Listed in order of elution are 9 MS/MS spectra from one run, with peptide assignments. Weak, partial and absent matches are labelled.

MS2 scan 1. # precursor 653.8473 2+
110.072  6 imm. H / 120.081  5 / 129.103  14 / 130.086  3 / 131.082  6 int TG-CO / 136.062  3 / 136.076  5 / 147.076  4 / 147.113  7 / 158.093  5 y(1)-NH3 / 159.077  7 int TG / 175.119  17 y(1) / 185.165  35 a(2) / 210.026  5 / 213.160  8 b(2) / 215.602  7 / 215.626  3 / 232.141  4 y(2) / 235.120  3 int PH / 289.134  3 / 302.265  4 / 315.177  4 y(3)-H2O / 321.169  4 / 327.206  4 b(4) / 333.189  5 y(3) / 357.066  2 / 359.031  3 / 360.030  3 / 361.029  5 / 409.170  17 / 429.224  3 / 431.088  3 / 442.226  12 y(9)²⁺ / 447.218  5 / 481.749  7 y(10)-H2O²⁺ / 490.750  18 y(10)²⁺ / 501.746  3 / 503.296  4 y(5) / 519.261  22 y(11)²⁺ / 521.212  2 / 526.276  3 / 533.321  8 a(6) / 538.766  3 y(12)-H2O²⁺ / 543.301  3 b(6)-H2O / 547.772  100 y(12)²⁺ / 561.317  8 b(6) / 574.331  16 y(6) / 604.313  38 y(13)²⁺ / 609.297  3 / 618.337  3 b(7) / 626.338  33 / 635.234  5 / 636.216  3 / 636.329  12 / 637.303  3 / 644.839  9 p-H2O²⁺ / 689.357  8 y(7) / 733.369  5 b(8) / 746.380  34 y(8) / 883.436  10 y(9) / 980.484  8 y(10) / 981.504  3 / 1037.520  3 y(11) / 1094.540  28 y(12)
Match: VIGGPHGDAGLTGR (confidence 99%)
Mods: none
Calculated mass: 1305.6789 Da
Peptide ends: one end was not made by the enzyme
Residues whose order the peaks leave open: G10-L11

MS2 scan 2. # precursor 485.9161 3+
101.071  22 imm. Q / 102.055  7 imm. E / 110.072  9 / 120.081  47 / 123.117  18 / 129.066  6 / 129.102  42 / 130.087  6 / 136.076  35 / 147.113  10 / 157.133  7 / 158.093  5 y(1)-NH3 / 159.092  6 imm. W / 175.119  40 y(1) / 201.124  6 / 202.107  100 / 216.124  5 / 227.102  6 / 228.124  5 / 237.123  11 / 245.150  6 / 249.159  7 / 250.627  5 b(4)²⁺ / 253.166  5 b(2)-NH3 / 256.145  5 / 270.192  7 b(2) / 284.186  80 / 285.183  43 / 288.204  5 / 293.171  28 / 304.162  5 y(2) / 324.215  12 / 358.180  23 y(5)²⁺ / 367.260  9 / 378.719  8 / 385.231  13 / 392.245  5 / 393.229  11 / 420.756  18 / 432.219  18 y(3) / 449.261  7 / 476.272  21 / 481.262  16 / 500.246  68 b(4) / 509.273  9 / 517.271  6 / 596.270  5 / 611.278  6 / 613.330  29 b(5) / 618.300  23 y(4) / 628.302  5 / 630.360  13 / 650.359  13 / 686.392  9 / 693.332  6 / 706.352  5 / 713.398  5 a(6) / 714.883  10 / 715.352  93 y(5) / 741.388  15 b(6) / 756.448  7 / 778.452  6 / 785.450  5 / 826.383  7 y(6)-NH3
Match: IRN(deam)DIQPWQER (confidence 95%)
Mods: deamidation on N3
Calculated mass: 1454.7266 Da
Residues whose order the peaks leave open: I1-R2, N3-D4

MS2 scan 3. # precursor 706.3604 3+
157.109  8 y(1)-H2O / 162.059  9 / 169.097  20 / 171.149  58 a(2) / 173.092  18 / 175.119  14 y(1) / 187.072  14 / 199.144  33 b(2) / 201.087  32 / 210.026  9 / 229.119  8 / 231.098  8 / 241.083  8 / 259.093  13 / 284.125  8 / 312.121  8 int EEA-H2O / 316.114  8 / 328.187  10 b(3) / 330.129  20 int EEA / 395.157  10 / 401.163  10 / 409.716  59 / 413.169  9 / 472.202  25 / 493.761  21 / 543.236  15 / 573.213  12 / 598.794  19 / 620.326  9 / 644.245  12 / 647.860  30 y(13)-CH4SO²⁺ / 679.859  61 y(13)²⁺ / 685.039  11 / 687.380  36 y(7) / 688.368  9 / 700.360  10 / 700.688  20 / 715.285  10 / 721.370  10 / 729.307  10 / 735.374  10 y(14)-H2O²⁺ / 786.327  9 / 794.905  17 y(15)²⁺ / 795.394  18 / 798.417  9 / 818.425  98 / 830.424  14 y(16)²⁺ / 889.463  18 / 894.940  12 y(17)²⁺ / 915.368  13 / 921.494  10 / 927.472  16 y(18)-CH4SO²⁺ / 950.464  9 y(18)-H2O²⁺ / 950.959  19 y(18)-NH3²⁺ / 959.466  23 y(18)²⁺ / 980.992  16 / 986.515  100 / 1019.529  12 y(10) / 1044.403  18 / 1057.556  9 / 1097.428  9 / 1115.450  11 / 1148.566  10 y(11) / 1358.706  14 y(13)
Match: VVEEATEPIEGM(ox)KPGTSGLR picked at isotope +1 (confidence 90%)
Mods: oxidation on M12
Calculated mass: 2115.0518 Da
Residues whose order the peaks leave open: T6-E7, P8-I9, G11-K13, P14-L19

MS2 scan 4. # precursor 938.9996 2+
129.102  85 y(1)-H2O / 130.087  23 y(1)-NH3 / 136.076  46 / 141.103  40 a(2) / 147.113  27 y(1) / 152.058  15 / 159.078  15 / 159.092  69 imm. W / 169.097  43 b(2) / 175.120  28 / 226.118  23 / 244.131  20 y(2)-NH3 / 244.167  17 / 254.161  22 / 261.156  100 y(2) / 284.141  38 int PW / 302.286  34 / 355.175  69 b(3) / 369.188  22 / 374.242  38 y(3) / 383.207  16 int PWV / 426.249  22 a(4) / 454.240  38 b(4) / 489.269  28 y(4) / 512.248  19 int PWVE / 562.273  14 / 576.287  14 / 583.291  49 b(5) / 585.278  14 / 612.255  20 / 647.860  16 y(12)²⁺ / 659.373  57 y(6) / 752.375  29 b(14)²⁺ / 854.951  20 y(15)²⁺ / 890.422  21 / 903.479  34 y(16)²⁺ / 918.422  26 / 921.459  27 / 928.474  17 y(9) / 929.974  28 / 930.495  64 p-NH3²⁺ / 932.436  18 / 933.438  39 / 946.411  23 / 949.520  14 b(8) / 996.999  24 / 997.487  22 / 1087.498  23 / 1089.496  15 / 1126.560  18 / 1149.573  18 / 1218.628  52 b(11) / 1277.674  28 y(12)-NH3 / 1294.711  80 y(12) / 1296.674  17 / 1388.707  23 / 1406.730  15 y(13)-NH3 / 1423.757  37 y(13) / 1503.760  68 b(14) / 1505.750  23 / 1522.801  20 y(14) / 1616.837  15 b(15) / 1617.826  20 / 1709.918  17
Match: APWVEPLRGPN(deam)GLDINK (confidence 99%)
Mods: deamidation on N11
Calculated mass: 1875.9843 Da
Residues whose order the peaks leave open: P6-R8, G9-N11, G12-L13

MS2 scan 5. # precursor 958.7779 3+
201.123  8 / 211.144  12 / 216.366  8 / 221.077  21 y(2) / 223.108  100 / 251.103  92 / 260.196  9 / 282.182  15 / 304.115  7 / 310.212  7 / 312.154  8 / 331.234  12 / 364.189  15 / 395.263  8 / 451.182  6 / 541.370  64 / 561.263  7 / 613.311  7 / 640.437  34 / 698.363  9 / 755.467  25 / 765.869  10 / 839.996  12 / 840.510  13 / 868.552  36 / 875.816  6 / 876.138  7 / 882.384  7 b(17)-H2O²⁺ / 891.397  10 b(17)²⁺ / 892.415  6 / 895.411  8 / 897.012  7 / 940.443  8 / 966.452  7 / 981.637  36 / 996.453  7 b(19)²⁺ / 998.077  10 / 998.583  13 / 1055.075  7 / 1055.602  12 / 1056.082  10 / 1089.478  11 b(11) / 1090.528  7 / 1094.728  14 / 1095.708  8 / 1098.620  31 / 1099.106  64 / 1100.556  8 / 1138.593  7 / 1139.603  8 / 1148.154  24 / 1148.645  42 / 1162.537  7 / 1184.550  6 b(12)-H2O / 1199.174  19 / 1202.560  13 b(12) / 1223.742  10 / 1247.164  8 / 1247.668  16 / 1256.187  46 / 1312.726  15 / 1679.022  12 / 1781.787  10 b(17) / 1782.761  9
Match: EASESGPM(ox)KGVIGYTEEPLVSTDFISD (confidence 60%); anything else (confidence 40%)

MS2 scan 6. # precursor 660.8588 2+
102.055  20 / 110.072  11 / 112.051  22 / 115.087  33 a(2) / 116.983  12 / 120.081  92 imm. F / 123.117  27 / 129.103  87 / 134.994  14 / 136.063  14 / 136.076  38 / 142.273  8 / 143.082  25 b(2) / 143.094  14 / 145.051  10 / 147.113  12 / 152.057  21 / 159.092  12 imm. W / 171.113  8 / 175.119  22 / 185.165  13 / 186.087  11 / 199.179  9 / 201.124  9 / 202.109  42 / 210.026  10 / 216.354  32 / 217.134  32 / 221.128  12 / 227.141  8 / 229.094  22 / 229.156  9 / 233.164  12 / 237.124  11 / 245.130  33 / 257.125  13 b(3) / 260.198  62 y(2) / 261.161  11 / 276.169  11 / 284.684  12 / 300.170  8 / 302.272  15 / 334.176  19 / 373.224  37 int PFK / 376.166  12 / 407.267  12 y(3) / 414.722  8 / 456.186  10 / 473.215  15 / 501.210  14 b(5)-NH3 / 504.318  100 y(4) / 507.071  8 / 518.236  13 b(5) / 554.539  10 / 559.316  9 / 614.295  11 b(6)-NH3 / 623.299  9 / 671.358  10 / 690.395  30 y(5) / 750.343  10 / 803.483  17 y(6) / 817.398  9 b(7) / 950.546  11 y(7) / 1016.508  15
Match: AANNFLWPFKL (confidence 99%)
Mods: none
Calculated mass: 1319.7026 Da
Peptide ends: one end was not made by the enzyme
Residues whose order the peaks leave open: K10-L11

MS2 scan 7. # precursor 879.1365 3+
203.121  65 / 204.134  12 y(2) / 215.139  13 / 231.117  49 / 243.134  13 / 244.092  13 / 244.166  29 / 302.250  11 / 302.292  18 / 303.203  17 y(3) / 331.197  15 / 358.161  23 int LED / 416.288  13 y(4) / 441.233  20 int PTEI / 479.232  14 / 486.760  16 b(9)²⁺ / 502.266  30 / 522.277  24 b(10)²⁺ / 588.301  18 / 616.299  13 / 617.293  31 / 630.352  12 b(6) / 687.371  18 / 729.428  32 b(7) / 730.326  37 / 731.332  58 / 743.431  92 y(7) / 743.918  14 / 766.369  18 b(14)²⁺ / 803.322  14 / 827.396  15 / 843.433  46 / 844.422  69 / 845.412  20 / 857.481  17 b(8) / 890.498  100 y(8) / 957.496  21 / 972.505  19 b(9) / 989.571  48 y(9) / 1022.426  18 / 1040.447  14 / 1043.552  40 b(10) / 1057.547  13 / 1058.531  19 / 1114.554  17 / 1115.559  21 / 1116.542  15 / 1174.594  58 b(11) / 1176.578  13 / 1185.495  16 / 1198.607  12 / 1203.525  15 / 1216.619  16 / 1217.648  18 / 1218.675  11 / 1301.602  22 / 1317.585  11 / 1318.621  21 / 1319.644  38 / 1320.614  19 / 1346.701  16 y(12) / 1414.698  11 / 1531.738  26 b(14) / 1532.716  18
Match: SRTLTAVQDAMLEDLVFPTEIVGK picked at isotope +2 (confidence 99%)
Mods: none
Calculated mass: 2632.3782 Da
Residues whose order the peaks leave open: S1-A6, E13-D14, P18-E20, G23-K24

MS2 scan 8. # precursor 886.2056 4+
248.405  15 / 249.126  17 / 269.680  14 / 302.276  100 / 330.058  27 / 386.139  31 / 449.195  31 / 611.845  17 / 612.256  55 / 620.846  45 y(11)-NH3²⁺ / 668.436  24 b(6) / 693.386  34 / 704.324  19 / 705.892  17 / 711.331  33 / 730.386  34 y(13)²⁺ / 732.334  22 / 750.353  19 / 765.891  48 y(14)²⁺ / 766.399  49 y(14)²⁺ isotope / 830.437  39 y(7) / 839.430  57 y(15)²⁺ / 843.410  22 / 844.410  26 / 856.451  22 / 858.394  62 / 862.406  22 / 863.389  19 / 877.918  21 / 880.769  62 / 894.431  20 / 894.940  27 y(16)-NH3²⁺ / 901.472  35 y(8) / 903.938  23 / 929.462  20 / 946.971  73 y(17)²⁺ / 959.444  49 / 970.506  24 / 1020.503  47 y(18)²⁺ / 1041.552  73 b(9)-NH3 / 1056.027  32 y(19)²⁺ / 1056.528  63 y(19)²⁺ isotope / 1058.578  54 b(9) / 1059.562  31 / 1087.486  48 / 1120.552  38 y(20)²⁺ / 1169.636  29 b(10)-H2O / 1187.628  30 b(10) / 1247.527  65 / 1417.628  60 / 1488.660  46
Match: LKLELAQFDELEAFSQFASDLDKATQNQLAR picked at isotope +2 (confidence 90%)
Mods: none
Calculated mass: 3538.7944 Da
Residues whose order the peaks leave open: L1-A6, Q7-D9, S15-Q16, S19-K23, T25-R31

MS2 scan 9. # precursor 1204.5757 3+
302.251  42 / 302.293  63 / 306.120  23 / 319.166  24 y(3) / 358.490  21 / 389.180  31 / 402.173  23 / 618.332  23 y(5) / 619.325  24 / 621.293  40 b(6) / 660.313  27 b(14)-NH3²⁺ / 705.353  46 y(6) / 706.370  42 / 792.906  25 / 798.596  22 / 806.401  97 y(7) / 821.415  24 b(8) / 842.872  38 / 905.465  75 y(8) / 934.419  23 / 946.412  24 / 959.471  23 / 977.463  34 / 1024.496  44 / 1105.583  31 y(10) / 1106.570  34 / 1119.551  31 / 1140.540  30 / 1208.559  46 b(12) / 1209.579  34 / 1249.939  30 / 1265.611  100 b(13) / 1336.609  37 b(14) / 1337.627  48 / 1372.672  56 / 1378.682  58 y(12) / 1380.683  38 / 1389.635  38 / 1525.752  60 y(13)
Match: HTEPGVLSMANAGANTNGSQFFLC(cam)TVVTSWLDGK picked at isotope +2 (confidence 70%); HTEPGVLSMANAGANTN(deam)GSQFFLC(cam)TVVTSWLDGK picked at isotope +1 (confidence 15%); anything else (confidence 15%)

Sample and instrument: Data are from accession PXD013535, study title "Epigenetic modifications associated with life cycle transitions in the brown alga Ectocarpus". The sample under study is from Ectocarpus siliculosus. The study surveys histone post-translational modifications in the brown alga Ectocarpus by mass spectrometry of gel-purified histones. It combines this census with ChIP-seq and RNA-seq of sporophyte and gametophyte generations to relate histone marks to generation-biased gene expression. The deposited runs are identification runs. Sample details: strain: Ec32; material: histones from isolated nuclei; extract: acid-extracted histones, SDS-PAGE gel band, protease digest. Digest: trypsin. Run on Q Exactive HF-X, fragmented with HCD.